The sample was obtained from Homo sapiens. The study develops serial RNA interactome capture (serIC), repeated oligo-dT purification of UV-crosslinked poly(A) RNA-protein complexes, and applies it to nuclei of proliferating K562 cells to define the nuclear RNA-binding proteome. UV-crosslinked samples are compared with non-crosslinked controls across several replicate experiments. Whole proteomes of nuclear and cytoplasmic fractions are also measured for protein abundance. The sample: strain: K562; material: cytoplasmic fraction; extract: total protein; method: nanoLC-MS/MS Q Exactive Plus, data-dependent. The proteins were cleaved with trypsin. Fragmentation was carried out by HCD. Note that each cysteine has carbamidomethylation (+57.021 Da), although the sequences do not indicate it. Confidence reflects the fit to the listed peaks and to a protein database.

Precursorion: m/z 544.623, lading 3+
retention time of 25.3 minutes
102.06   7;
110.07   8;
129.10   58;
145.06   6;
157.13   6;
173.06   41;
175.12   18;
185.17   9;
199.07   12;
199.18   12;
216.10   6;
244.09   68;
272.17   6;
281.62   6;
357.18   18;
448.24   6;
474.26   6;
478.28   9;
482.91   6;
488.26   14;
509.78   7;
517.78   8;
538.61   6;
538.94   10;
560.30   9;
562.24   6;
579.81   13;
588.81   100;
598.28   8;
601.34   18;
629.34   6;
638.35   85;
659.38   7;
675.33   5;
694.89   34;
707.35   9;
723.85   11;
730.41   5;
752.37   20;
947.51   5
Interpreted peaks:
175.12 y1+ +R
659.38 y5+
947.51 y7+ +CK
474.26 y7++
509.78 y8++ +A
560.30 y9++ +T
588.81 y10++ +G
638.35 y11++ +V
694.89 y12++ +L
730.41 y13++ +A
173.06 b2+ +DG
244.09 b3+ +A
357.18 b4+ +L
579.81 y10-H2O++
629.34 y11-H2O++
145.06 a2+
216.10 a3+
What it could be:
* DGALVGTACKDKQLR - 99%
Modified residues: only the fixed ones | Elemental formula: C67H118N22O23S | Backbone bonds with an ion: 9 of 14 | Protein match: Coronin-7 (CORO7, P57737) | Protein positions: 179-193 | Taxon: Homo sapiens | Measured neutral mass: 1630.847 Da